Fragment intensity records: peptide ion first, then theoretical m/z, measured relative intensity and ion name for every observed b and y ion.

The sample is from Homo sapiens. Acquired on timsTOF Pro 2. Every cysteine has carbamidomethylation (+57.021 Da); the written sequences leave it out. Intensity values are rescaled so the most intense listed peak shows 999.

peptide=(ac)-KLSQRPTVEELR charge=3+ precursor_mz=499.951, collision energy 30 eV
417.246	999	y3+
500.283	516	y8++
546.288	949	y4+
655.389	250	b5+
746.404	716	y6+
843.457	758	y7+

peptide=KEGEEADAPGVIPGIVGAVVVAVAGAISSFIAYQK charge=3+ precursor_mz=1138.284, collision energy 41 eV
258.145	397	b2+
275.171	795	y2+
438.235	795	y3+
509.272	999	y4+
622.356	363	y5+
732.372	420	b15++
769.424	261	y6+
830.353	272	b8+
845.936	601	b18++
856.456	500	y7+
895.470	261	b19++
943.488	624	y8+
945.004	261	b20++
994.539	681	b21++
1030.057	738	b22++
1056.572	136	y9+
1079.591	114	b23++
1083.495	579	b11+
1115.110	488	b24++
1127.609	136	y10+
1143.621	125	b25++
1165.678	136	y24++
1179.139	693	b26++
1184.631	272	y11+
1196.579	114	b12+
1235.681	454	b27++
1255.668	443	y12+
1279.197	125	b28++
1354.737	454	y13+
1452.790	114	b31++
1488.308	477	b32++
1569.840	250	b33++
1633.869	647	b34++

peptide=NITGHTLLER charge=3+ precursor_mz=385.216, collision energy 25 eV
304.162	91	y2+
312.659	236	b6++
384.722	663	y6++
413.233	500	y7++
417.246	581	y3+
463.756	509	y8++
520.298	472	y9++
530.330	518	y4+
631.377	999	y5+
768.436	100	y6+
825.458	91	y7+

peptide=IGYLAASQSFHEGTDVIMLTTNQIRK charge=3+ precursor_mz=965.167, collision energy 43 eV
334.176	683	b3+
430.751	565	y7++
447.260	776	b4+
552.813	973	y9++
589.334	592	b6+
759.447	302	y6+
789.365	999	b15++
860.495	158	y7+
973.579	131	y8+
1002.023	368	y17++
1104.619	329	y9+
1188.602	460	y21++
1217.703	184	y10+
1224.121	263	y22++
1374.195	539	b25++
1577.723	526	b15+

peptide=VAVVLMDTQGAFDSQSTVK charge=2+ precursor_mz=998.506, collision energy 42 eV
270.181	151	b3+
347.229	409	y3+
369.250	741	b4+
434.261	863	y4+
482.334	818	b5+
562.320	878	y5+
613.374	969	b6+
649.352	439	y6+
728.401	166	b7+
764.378	394	y7+
829.449	409	b8+
911.447	197	y8+
957.507	711	b9+
982.484	333	y9+
1014.529	182	b10+
1039.505	999	y10+
1085.566	590	b11+
1167.564	757	y11+
1232.634	666	b12+
1268.612	711	y12+
1347.661	227	b13+
1383.639	318	y13+
1514.679	227	y14+
1627.763	212	y15+
1649.784	151	b16+